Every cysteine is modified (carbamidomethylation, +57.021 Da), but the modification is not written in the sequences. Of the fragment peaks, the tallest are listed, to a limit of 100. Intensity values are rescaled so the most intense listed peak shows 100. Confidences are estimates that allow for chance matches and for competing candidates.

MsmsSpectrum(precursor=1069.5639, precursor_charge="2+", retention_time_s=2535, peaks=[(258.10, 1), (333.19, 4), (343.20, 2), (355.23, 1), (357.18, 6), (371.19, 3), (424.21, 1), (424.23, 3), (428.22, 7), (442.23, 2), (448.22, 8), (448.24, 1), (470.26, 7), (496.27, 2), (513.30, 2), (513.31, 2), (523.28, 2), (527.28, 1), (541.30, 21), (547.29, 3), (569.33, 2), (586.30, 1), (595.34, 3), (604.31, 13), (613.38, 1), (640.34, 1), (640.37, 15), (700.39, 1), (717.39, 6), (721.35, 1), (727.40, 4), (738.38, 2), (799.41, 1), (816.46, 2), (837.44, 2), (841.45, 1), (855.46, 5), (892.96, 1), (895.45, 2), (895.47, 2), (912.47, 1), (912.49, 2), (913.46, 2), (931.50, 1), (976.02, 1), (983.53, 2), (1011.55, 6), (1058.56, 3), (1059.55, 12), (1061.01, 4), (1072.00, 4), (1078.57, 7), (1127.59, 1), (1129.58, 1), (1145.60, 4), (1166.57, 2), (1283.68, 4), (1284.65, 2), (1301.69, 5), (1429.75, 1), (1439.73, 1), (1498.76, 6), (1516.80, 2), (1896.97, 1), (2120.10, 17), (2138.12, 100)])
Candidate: AVADALVSQGVS[Dehydrated]QNVLGVDWK
Reliability: fairly confident, 85%
Precursor mass error: -1.6 ppm | Matched intensity: 67% | Bond coverage: 16 of 20 | From protein: Outer membrane protein (CCNA_03609, A0A0H3CCM9) | Taxon: Caulobacter vibrioides
Fragment assignments:
  333.19 y2
  357.18 b4
  371.19 int(ADAL)
  428.22 b5
  448.22 y3
  541.30 b6
  547.29 y4
  586.30 y5-H2O
  604.31 y5
  640.37 b7
  717.39 y6
  727.40 b8
  799.41 y15++
  816.46 y7
  837.44 b9-H2O
  855.46 b9
  895.45 b10-NH3
  912.49 b10
  1011.55 b11
  1058.56 y9
  1127.59 y10
  1283.68 y12
  1498.76 y14
  1516.80 b16-H2O
  1896.97 y18
  2138.12 parent

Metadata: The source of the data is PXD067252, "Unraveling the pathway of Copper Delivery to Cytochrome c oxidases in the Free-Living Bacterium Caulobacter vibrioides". The sample comes from Caulobacter vibrioides NA1000. Sample details: strain: NA1000; material: whole cells. Digestion enzyme: trypsin. MS/MS acquired on timsTOF Pro.